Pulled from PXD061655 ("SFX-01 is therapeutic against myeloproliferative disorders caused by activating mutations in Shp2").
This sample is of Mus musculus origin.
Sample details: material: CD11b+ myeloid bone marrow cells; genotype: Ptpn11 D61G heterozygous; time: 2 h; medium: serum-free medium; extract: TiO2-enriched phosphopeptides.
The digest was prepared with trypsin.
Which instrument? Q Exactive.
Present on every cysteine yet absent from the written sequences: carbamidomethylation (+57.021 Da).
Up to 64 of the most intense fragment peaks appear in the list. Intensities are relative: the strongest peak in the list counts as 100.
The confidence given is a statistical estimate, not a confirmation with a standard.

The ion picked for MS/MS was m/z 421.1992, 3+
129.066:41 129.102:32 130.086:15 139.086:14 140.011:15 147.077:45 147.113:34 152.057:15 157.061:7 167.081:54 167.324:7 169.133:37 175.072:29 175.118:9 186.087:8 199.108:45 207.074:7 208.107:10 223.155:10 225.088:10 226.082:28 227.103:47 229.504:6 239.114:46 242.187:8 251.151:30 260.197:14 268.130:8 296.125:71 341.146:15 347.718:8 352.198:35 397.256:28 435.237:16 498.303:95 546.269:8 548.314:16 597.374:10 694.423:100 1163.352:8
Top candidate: SSS[Phospho]PEPVTHLK (85%) or SS[Phospho]SPEPVTHLK (10%)
The site of the modification is ambiguous.
PTMs: phosphorylation on S3; Molecular formula: C51H85N14O21P; Mass error: +0.5 ppm; Share of listed intensity explained: 47%; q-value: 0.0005; Organism: Mus musculus; Precursor neutral mass: 1260.576 Da; Residues whose order the peaks leave open: S3-E5
Matched peaks (top candidate): y1-H2O (129.10); y1-NH3 (130.09); a2 (147.08); y1 (147.11); b2-H2O (157.06); b2 (175.07); y2-H2O (242.19); y2 (260.20); b4-H3PO4 (341.15); y6^2 (347.72); int(THL) (352.20); y3 (397.26); int(PVTH) (435.24); y4 (498.30); y5 (597.37); y6 (694.42)